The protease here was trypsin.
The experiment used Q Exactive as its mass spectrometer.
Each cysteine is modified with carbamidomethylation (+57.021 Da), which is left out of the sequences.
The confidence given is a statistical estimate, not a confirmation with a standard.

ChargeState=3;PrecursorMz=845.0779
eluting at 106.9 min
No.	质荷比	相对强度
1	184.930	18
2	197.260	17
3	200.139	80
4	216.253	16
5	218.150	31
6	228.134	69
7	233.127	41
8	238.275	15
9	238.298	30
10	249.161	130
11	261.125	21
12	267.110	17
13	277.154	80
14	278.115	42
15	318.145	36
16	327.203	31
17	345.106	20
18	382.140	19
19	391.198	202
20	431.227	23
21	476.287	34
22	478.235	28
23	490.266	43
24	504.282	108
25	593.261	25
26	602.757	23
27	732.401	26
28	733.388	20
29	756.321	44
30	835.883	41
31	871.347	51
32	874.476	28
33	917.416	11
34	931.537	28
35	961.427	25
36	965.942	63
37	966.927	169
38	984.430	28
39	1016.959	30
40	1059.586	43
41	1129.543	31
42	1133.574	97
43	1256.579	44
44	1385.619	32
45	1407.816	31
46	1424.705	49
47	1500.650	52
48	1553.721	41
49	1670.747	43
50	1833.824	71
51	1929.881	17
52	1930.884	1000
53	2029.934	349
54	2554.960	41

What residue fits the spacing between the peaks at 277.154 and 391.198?
A difference of 114.044 is observed; it matches asparagine (N), residue mass 114.043.

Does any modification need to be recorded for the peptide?
No, none.

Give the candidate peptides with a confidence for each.
LYNIVPYGIDESGKIDYDEMAK - secure, 99%

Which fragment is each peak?
m/z 218.150: y2
m/z 478.235: y4
m/z 593.261: y5
m/z 756.321: y6
m/z 871.347: y7
m/z 984.430: y8
m/z 1256.579: y11
m/z 1385.619: y12
m/z 1500.650: y13
m/z 1670.747: y15
m/z 835.883: y15^2+
m/z 1833.824: y16
m/z 917.416: y16^2+
m/z 1930.884: y17
m/z 965.942: y17^2+
m/z 2029.934: y18
m/z 277.154: b2
m/z 391.198: b3
m/z 504.282: b4
m/z 200.139: y2-H2O
m/z 249.161: a2
m/z 476.287: a4
m/z 228.134: internal NI
m/z 233.127: internal PY-CO
m/z 261.125: internal PY
m/z 278.115: internal YN
m/z 318.145: internal PYG
m/z 327.203: internal NIV
m/z 431.227: internal PYGI
m/z 490.266: internal YNIV

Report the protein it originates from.
Serine hydroxymethyltransferase (glyA, P0A2E1, Salmonella typhimurium), residues 139 to 160 (other genes whose proteins hold it: 3).

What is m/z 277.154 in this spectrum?
m/z 277.154 is identified as b2, representing the first 2 residues (LY), charge 1+.

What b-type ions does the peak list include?
b2, b3 and b4.

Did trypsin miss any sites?
The number of missed sites is 1: after K14.